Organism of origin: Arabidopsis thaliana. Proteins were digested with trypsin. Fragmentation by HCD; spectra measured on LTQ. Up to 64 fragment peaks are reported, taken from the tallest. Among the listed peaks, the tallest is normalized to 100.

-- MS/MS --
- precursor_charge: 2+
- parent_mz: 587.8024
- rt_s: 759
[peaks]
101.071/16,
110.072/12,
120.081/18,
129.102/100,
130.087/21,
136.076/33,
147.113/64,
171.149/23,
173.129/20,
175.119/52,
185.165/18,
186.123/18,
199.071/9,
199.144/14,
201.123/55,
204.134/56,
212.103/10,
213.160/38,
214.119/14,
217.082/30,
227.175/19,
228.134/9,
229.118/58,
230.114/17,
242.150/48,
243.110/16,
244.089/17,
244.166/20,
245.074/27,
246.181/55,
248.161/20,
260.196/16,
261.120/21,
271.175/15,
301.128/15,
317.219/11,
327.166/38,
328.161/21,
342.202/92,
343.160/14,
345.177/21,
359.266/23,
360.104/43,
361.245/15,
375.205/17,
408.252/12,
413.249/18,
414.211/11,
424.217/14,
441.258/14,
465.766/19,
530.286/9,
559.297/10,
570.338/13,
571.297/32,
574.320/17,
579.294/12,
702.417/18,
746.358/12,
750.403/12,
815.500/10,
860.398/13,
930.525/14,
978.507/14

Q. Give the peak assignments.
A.
147.113,y1 +K
204.134,y2 +G
317.219,y3 +I
574.320,y5 +EQ
702.417,y6 +K
815.500,y7 +L
408.252,y7(2+)
930.525,y8 +D
465.766,y8(2+)
530.286,y9(2+) +E
245.074,b2 +DE
360.104,b3 +D
129.102,y1-H2O
130.087,y1-NH3
186.123,y2-H2O
217.082,a2
101.071,imm(Q)

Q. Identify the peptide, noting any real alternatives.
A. DEDLKEQIGK [0.99]

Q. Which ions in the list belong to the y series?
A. y1, y2, y3, y5, y6, y7, y8 and y9.